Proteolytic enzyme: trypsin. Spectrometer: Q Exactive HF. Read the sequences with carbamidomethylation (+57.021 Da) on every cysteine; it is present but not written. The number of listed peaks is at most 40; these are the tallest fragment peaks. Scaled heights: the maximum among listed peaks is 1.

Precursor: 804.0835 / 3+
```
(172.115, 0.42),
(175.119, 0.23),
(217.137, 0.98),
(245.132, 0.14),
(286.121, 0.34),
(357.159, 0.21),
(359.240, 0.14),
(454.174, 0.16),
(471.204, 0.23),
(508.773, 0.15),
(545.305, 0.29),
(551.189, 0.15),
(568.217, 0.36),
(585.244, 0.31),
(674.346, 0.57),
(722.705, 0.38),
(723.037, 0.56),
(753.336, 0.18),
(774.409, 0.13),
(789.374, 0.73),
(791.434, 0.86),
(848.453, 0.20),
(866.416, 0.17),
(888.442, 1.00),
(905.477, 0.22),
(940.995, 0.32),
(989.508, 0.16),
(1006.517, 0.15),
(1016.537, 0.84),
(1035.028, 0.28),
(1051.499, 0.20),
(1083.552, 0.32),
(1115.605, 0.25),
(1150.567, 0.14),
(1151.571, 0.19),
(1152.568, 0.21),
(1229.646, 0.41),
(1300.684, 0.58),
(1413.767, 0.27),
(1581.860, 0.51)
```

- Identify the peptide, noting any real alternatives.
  {"MIPGMANNPALANVKVDEGEIAR": 0.90}

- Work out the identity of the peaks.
  y1	175.119
a2	217.137
b2	245.132
internal-PGM	286.121
internal-PGMA	357.159
y3	359.240
internal-PGMAN	471.204
y9²⁺	508.773
y5	545.305
internal-PGMANN	585.244
y6	674.346
y21³⁺	722.705
y21³⁺ 13C	723.037
y7	789.374
y15²⁺	791.434
y16²⁺	848.453
y8	888.442
y17²⁺	905.477
y18²⁺	940.995
y19²⁺	1006.517
y9	1016.537
y20²⁺	1035.028
y21²⁺	1083.552
y10	1115.605
y11	1229.646
y12	1300.684
y13	1413.767
y15	1581.860